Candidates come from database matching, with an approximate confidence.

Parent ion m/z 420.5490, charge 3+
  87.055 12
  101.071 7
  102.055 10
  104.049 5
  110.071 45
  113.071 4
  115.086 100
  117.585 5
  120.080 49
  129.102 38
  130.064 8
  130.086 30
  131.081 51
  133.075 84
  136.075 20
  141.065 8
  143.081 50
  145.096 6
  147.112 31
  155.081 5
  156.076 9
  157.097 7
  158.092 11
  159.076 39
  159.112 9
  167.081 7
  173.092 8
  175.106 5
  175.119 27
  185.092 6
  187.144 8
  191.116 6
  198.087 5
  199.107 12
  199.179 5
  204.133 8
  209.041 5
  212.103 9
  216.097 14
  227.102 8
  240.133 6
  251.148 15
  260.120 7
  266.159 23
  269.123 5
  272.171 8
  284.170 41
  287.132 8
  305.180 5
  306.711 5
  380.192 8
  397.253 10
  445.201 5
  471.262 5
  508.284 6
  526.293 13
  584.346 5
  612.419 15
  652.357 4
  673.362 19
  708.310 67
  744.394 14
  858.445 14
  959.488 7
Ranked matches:
1. AASATNAFEIHK, probability 99%
Elemental formula: C55H86N16O18 | Monoisotopic mass: 1258.6306 Da | Bonds covered: 9 of 11 | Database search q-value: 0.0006 | Protein match: Uncharacterized protein (NITMOv2_4014, A0A0K2GHF9) | Protein positions: 112-123 | Taxon: Nitrospira moscoviensis | Measured neutral mass: 1258.625 Da | Order taken from the database: S3-A4
Annotated peaks:
  87.055 12 imm N
  101.071 7 n/a
  102.055 10 imm E
  104.049 5 n/a
  110.071 45 imm H
  113.071 4 n/a
  115.086 100 a2
  117.585 5 n/a
  120.080 49 imm F
  129.102 38 y1-H2O
  130.064 8 n/a
  130.086 30 y1-NH3
  131.081 51 internal AS-CO
  133.075 84 n/a
  136.075 20 n/a
  141.065 8 internal AS-H2O
  143.081 50 b2
  145.096 6 internal AT-CO
  147.112 31 y1
  155.081 5 internal AT-H2O
  156.076 9 n/a
  157.097 7 n/a
  158.092 11 n/a
  159.076 39 internal AS
  159.112 9 n/a
  167.081 7 n/a
  173.092 8 internal AT
  175.106 5 n/a
  175.119 27 n/a
  185.092 6 n/a
  187.144 8 n/a
  191.116 6 n/a
  198.087 5 internal TN-H2O
  199.107 12 n/a
  199.179 5 n/a
  204.133 8 n/a
  209.041 5 n/a
  212.103 9 b3-H2O
  216.097 14 internal TN
  227.102 8 n/a
  240.133 6 n/a
  251.148 15 internal IH
  260.120 7 internal SAT
  266.159 23 y2-H2O
  269.123 5 internal ATN-H2O
  272.171 8 n/a
  284.170 41 y2
  287.132 8 internal ATN
  305.180 5 n/a
  306.711 5 n/a
  380.192 8 internal EIH
  397.253 10 y3
  445.201 5 n/a
  471.262 5 n/a
  508.284 6 y4-H2O
  526.293 13 y4
  584.346 5 n/a
  612.419 15 n/a
  652.357 4 n/a
  673.362 19 y5
  708.310 67 n/a
  744.394 14 y6
  858.445 14 y7
  959.488 7 y8

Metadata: The specimen is from Nitrospira moscoviensis. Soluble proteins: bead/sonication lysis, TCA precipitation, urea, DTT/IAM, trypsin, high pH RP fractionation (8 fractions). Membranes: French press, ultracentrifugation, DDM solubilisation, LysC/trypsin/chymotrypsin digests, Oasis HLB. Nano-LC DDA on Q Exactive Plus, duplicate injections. Experimental condition: run type: fraction series; strain: M-1; genome: NZ_CP011801.1; material: cells; medium: NOB mineral salts medium with nitrite; setting: membrane bioreactor, steady state; extract: soluble protein fraction, high pH reversed-phase fractionated; fraction: high pH fraction 3. Digestion: trypsin.